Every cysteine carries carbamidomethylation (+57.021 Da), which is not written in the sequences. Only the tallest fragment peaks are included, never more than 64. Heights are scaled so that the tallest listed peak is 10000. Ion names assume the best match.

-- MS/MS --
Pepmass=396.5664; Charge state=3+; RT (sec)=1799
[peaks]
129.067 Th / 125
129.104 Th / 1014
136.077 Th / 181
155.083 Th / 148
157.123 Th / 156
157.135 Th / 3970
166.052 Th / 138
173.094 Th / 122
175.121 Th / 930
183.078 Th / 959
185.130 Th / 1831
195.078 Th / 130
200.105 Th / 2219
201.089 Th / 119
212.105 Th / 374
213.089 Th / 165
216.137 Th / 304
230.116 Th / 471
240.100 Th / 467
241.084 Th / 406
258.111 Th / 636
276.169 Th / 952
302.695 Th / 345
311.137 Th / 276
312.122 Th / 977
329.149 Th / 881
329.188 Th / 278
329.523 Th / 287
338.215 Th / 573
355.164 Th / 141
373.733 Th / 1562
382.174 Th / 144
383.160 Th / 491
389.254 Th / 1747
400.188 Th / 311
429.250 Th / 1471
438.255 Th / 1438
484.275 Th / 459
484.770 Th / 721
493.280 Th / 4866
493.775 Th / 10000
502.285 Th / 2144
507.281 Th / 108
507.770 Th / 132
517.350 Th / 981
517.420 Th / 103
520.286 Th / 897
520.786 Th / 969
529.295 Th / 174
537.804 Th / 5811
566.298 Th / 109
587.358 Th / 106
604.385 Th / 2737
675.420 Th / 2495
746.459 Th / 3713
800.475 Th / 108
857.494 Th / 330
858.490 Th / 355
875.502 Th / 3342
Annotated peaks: {"175.121": "y1 +R", "276.169": "y2 +T", "389.254": "y3 +L", "517.350": "y4 +K", "604.385": "y5 +S", "302.695": "y5 2+", "675.420": "y6 +A", "338.215": "y6 2+", "746.459": "y7 +A", "373.733": "y7 2+", "875.502": "y8 +E", "438.255": "y8 2+", "502.285": "y9 2+ +Q", "537.804": "y10 2+ +A", "185.130": "b2 +LA", "587.358": "y5-NH3", "857.494": "y8-H2O", "429.250": "y8-H2O 2+", "493.280": "y9-H2O 2+", "493.775": "y9-NH3 2+", "529.295": "y10-NH3 2+", "566.298": "b6-H2O", "157.135": "a2", "173.094": "int EA-CO", "183.078": "int EA-H2O", "200.105": "int AQ", "201.089": "int EA", "212.105": "int AAS-H2O", "216.137": "int SK", "230.116": "int AAS", "240.100": "int QE-H2O", "258.111": "int QE", "311.137": "int AQE-H2O", "329.149": "int AQE", "400.188": "int AQEA"}
Peptide call: LAQEAASKLTR
How sure: 0.99
Theoretical neutral mass: 1186.6670 Da
Precursor error: +8.7 ppm
Backbone bonds with an ion: 10 of 10
Organism: Homo sapiens
Residues the ladder does not order: none

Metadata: Species sampled: Homo sapiens. The peptides come from proteins digested with trypsin. Precursors were fragmented using HCD.